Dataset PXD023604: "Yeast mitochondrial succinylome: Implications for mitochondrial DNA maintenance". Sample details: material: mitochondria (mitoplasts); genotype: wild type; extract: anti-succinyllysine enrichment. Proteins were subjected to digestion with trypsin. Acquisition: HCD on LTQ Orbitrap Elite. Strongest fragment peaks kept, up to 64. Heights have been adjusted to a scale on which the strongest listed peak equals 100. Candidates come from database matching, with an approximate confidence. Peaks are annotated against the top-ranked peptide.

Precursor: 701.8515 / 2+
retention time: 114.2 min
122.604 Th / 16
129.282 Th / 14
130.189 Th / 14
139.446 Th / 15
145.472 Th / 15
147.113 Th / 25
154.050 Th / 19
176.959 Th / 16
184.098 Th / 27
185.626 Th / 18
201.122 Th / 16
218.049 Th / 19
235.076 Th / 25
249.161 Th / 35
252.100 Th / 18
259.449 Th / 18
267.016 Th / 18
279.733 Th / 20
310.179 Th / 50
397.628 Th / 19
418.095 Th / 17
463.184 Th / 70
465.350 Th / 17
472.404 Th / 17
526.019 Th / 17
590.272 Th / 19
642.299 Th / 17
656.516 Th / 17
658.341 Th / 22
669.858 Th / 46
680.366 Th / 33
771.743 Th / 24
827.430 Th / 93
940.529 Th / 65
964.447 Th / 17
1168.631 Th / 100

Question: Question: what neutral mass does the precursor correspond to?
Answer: (m/z − 1.00728) × 2 = 1401.688 Da.

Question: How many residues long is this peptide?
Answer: Number of residues: 10.

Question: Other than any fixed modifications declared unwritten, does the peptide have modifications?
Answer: Yes. What should be reported: oxidation on M2 and succinylation on K3.

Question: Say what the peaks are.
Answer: 1168.631: y8, 827.430: y6, 463.184: b3, 940.529: y7, 310.179: y2, 669.858: parent-64^2, 680.366: y5, 235.076: b2, 147.113: y1, 658.341: y9^2

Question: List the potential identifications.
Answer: SM(ox)K(succ)LFEQLYK (good)

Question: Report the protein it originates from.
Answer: Heat shock protein SSC3, mitochondrial (ECM10, P39987), residues 621 to 630 (shared; other genes: 1).